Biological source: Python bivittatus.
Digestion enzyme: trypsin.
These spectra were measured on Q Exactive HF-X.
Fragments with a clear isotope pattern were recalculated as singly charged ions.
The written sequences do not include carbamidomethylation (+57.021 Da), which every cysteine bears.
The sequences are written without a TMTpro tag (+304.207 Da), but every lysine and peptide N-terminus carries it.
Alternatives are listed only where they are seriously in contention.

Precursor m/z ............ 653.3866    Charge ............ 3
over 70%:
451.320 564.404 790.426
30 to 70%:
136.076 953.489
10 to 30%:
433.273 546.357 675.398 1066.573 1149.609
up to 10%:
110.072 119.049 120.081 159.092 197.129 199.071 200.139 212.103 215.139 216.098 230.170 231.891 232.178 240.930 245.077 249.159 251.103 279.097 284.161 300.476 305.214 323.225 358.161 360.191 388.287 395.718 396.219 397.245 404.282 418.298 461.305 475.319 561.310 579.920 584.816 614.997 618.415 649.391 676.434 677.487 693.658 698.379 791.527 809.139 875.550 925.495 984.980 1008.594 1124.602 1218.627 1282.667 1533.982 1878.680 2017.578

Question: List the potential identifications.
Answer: QLEDYLTNLLK
Match confidence: near certain

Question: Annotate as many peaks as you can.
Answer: 136.076 imm. Y, 197.129 LT-H2O internal, 215.139 LT internal, 216.098 TN internal, 245.077 ED internal, 251.103 DY-CO internal, 279.097 DY internal, 305.214 intact tag, 358.161 LED internal, 433.273 b1, 451.320 y1, 546.357 b2, 564.404 y2, 675.398 b3, 677.487 y3, 790.426 b4, 791.527 y4, 875.550 y5-NH3, 925.495 a5, 953.489 b5, 1066.573 b6, 1149.609 b7-H2O

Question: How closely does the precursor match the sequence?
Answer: Error -0.1 ppm vs. calculated m/z 653.3867.